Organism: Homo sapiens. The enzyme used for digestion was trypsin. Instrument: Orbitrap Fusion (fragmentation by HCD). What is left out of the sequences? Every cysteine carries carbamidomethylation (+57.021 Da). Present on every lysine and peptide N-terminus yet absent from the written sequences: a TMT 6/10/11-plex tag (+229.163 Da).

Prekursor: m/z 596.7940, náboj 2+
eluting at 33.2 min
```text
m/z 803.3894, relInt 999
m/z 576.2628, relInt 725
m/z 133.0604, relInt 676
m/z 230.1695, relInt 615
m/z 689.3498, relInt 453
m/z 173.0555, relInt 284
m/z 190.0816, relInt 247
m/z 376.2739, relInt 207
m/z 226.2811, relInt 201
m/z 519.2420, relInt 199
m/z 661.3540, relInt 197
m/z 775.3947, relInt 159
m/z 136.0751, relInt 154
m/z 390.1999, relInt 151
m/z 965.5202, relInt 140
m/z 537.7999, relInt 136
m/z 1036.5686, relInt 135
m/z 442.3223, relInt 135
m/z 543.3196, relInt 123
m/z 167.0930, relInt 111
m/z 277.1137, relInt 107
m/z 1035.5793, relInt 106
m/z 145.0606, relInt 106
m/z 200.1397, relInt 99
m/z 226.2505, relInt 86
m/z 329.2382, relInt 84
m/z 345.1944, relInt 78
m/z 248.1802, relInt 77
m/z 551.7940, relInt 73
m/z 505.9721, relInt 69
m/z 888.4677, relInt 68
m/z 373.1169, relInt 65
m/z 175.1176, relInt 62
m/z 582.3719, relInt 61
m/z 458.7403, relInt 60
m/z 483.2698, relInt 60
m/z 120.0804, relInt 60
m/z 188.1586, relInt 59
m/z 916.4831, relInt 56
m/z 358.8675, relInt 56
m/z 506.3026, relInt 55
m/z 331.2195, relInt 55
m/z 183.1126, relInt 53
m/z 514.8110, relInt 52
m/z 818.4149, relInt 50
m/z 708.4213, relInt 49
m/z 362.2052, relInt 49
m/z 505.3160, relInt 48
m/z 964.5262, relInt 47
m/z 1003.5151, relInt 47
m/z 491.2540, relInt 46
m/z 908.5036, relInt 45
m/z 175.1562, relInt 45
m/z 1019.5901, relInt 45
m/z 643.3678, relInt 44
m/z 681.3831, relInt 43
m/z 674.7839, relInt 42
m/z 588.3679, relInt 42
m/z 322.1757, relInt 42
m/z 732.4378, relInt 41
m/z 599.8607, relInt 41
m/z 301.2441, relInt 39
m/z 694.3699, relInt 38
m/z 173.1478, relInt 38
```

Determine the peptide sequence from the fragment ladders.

The precursor, m/z 596.7940 with charge state 2+, has neutral mass 1191.573 Da.

y series, C-terminal residue first, counted from water plus a proton (19.018):
y1 133.0604: +114.0426 = N
y2 190.0816: +57.0212 = G
y3 277.1137: +87.0321 = S
MH+ exceeds the last y ion by 915.47, corresponding to a gap, left open

Series: b; read from: N-terminus; start: a proton (1.007):
b1 390.1999: +389.1926 = C(+57.02) with the terminal +229.16
b2 519.2420: +129.0421 = E
b3 576.2628: +57.0208 = G
b4 689.3498: +113.0870 = L/I
b5 803.3894: +114.0396 = N

b 803.3894 plus y 277.1137 differs from the neutral mass plus two protons by 113.08 = L/I

Peptide matched to the spectrum: CEGINISGN, computed mass 1191.576 Da. The steps do not tell L from I, so the letters chosen there are not shown by the ladders.

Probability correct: 99%
Matched peaks: b5 at 803.3894, b3 at 576.2628, y1 at 133.0604, cleaved tag at 230.1695, b4 at 689.3498, y2-17 at 173.0555, y2 at 190.0816, b2 at 519.2420, a4 at 661.3540, a5 at 775.3947, b1 at 390.1999, y3 at 277.1137, int SG at 145.0606, a1 at 362.2052